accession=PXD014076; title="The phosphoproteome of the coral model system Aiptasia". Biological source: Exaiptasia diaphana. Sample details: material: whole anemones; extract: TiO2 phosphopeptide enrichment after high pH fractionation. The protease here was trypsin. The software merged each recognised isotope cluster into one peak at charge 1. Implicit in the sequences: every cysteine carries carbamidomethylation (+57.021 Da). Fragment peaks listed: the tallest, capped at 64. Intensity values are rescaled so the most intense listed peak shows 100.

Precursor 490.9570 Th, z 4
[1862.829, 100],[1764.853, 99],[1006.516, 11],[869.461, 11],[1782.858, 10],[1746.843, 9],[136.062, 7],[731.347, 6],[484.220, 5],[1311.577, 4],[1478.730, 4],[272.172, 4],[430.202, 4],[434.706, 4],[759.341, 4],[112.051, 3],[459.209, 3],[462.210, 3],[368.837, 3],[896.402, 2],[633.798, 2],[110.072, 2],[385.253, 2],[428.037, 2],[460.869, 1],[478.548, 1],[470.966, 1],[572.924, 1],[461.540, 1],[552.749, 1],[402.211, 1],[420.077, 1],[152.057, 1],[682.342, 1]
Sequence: GSREPS(ph)YHGSRDS(ph)LPR
Confidence: 45%
Lower-ranked matches: GSREPS(ph)YHGS(ph)RDSLPR 35%; other 20%
Localization is not certain.
Measured neutral mass: 1959.799 Da
Ion assignments (best match): 110.072 is H immonium, 272.172 is y2, 368.837 is y9^3, 385.253 is y3, 402.211 is a4, 430.202 is b4, 484.220 is y8^2, 552.749 is y9^2, 759.341 is b7-H3PO4, 869.461 is y8-H3PO4, 896.402 is b8-H3PO4, 1006.516 is y9-H3PO4, 1311.577 is b12-H3PO4